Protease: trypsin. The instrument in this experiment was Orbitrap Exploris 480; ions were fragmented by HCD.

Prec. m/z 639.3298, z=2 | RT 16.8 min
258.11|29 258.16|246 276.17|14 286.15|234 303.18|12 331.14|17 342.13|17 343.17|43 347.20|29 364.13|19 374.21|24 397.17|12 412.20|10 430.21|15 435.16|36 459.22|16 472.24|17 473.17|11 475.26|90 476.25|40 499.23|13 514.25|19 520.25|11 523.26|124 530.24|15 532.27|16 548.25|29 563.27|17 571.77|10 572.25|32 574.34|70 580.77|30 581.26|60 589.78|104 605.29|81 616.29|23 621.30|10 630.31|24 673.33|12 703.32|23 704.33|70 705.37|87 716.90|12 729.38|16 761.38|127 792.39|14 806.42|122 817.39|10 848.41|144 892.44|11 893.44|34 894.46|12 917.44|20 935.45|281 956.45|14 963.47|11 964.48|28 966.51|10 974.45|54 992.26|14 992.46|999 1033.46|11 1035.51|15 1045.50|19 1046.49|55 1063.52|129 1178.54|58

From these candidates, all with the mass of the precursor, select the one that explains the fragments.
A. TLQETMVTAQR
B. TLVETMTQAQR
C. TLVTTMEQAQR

Candidate A, TLQETMVTAQR. b and y ions matched in the spectrum: 11 for A, 4 for B and 4 for C.

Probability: 0.99
Annotated peaks:
ion	m/z
y2-NH3	286.15
y2	303.18
y3	374.21
y8-H2O^2	459.22
b4	472.24
y4	475.26
y9-H2O^2	523.26
y9^2	532.27
y5	574.34
b6	704.33
y6	705.37
y7	806.42
y8-H2O	917.44
y8	935.45
y9-H2O	1045.50
y9-NH3	1046.49
y9	1063.52